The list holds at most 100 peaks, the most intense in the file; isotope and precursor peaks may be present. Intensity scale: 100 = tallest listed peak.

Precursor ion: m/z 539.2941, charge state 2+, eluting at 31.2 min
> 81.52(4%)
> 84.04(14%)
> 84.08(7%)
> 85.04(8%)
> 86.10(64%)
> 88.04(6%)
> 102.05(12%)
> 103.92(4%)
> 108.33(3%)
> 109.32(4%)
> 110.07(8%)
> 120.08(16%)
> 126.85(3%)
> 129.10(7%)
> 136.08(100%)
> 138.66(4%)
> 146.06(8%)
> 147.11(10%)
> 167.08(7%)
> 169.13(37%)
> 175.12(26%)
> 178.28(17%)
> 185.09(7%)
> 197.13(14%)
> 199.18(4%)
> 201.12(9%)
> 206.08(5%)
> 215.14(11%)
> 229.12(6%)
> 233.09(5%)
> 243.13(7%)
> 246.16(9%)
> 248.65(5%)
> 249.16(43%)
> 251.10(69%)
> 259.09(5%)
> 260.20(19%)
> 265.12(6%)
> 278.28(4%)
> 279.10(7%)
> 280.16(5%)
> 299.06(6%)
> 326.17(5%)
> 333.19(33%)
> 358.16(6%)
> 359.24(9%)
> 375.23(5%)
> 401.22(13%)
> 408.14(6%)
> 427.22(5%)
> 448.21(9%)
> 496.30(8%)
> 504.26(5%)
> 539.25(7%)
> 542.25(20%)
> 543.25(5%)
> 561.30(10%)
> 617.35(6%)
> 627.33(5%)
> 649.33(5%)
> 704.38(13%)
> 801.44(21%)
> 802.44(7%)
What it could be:
1. LYPSLEDLK [98%]
Mods: none
Formula: C50H80N10O16
Mass error: -1.6 ppm
Share of listed intensity explained: 47%
Cleavages seen: 7 of 8
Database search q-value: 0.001
Specificity: one end was not made by the enzyme
Peaks accounted for:
Y immonium	136.08
L/I immonium	86.10
a2	249.16
y7	801.44
int PSLED	542.25
y2	260.20
E-H2O immonium	84.04
y6	704.38
y7^2	401.22
E immonium	102.05
y1	147.11
K-NH3 immonium	84.08
y7 iso1	802.44
y1-H2O	129.10
int LED	358.16
D immonium	88.04
y5	617.35
y4	504.26
y3	375.23
int PSLED iso1	543.25

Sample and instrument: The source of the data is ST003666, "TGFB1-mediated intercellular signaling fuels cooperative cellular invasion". Sample from Homo sapiens. Sample conditions: material: conditioned medium; strain: follower subpopulation. The peptides result from digestion with trypsin. Setup: Thermo Orbitrap Fusion Lumos Tribrid, HCD.